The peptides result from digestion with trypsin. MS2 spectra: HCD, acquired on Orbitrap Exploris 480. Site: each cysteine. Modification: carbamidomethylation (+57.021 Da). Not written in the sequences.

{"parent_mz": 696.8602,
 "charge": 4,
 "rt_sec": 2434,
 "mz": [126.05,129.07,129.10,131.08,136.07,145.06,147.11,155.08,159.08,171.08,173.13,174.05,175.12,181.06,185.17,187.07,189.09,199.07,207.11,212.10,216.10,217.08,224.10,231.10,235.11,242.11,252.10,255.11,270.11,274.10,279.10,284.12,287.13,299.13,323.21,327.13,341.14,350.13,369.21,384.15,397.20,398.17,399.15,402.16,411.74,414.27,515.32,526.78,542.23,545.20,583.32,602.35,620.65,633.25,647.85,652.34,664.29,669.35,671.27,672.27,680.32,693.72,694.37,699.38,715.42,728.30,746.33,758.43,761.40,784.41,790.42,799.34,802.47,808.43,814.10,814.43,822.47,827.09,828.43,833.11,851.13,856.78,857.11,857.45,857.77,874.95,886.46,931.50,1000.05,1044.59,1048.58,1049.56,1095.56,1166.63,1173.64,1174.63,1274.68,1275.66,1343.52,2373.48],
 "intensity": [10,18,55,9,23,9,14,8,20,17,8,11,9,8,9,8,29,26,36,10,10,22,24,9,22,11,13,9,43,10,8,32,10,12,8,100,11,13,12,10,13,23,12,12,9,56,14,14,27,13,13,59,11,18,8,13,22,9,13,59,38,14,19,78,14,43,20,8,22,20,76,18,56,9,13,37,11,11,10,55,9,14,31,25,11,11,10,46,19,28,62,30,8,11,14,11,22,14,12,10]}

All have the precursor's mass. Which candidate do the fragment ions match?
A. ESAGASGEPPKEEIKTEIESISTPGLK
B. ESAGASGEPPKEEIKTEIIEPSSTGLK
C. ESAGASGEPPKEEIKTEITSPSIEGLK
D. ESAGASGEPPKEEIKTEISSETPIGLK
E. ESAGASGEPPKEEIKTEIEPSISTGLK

Selected: A, ESAGASGEPPKEEIKTEIESISTPGLK. b and y ions matched: 20 for A, 15 for B, 15 for C, 15 for D and 16 for E.

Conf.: secure, 99%
Interpreted peaks:
327.13 → b4-H2O
699.38 → y19³⁺
790.42 → y22³⁺
1048.58 → y19²⁺
602.35 → y6
414.27 → y4
802.47 → y8
129.10 → y1-H2O
833.11 → y24³⁺
931.50 → y9
270.11 → b3-H2O
814.43 → y15-NH3²⁺
284.12 → internal-GEP
189.09 → a2
1044.59 → y10
199.07 → b2-H2O
398.17 → b5-H2O
761.40 → y21³⁺
1274.68 → y12
217.08 → b2
159.08 → internal-SA
694.37 → internal-PPKEEI
1000.05 → y18²⁺
129.07 → internal-AG
715.42 → y7
515.32 → y5
1275.66 → y25-H2O²⁺
856.78 → y25³⁺
147.11 → y1
1173.64 → y11
814.10 → y23³⁺
671.27 → b8-H2O
369.21 → internal-TPGL
287.13 → internal-SAGA
216.10 → internal-SAG
274.10 → internal-SGE
231.10 → internal-TE
145.06 → internal-SG
131.08 → internal-SA-CO
187.07 → internal-GE
155.08 → internal-PG
323.21 → internal-PPK
758.43 → y14²⁺